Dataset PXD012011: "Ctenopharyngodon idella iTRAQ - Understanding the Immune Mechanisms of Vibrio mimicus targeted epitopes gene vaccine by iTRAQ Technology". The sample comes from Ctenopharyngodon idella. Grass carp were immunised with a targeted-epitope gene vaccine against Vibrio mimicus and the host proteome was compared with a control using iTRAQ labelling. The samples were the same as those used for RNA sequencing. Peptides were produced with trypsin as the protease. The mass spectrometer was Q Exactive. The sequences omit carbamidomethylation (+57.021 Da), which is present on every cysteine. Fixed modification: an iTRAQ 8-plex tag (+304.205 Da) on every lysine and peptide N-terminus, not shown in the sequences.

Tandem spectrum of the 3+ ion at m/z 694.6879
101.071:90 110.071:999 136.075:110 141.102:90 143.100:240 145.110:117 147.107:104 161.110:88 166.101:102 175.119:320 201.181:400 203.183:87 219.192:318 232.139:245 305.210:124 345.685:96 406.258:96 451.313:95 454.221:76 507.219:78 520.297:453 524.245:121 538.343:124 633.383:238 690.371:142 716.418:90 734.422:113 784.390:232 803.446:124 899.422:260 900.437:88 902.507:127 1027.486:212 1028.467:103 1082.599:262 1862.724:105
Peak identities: y1 175.12, y2 232.14, y4 524.25, y6 784.39, y7 899.42, y8 1027.49, b1 406.26, b2 520.30, b3 633.38, b4 734.42, y4-17 507.22, b4-18 716.42, immonium Q 101.07, immonium H 110.07, immonium Y 136.08, cleaved tag 305.21
Candidate: TNITPSHQDFLYEGR, 99%
PTMs: only the fixed ones | Elemental formula: C85[13C]7H140N25[15N]O29 | Theoretical neutral mass: 2081.0485 Da | Explained intensity: 57% | Source protein: Serine/threonine-protein kinase TBK1 (TBK1, A0A7S5B0Z5) | Protein's organism: Ctenopharyngodon idella | Measured neutral mass: 2081.042 Da | Order taken from the database: P5-H7, F10-L11, Y12-E13